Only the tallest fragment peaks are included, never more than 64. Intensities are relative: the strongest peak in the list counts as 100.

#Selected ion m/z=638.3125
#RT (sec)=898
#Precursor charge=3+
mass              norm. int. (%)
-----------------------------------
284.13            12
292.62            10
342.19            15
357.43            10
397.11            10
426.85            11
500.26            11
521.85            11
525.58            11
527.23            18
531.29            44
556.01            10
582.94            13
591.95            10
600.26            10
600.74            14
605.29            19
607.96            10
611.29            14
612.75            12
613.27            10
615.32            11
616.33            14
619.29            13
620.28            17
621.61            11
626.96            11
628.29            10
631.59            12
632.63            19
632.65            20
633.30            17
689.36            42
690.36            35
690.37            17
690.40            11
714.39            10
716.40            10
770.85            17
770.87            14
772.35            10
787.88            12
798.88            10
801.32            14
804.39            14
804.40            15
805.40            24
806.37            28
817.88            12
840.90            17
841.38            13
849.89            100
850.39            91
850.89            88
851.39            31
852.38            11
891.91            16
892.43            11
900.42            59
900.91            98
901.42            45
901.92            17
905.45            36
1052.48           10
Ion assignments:
531.29  y5
689.36  y7
804.40  y8
905.45  y9
1052.48  y10
527.23  y10 2+
600.26  y11 2+
770.85  y13 2+
806.37  y14 2+
849.89  y15 2+
900.91  y16 2+
615.32  b5
714.39  b6
612.75  b10 2+
284.13  b3-H2O
840.90  b15 2+ or y15-H2O 2+
Assignment: ITSAK(gg)VM(ox)M(ox)TDGTPSLSK, 0.99
PTMs: a diglycine remnant of ubiquitin on K5, oxidation on M7 and oxidation on M8 | Formula: C78H137N21O30S2 | Calculated monoisotopic mass: 1911.9282 Da | Precursor error: -6.5 ppm | From protein: Polyadenylate-binding protein (PABP1D, A0AA51UD16)

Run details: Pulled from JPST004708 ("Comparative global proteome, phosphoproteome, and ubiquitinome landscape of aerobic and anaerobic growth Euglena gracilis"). Sample species: Euglena gracilis. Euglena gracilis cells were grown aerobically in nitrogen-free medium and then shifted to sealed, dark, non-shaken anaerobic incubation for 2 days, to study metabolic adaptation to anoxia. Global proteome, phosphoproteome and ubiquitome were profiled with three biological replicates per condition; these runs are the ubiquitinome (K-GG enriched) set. Experimental condition: strain: NIES-48; material: cells; treatment: anaerobic (sealed, dark, no shaking, 2 days); medium: nitrogen-free modified Cramer-Myers medium pH 3.5; extract: K-epsilon-GG ubiquitin remnant peptide enrichment; method: timsTOF HT, 60 min gradient, DDA. Enzyme: trypsin. Fragment m/z values are accurate only to about 0.5.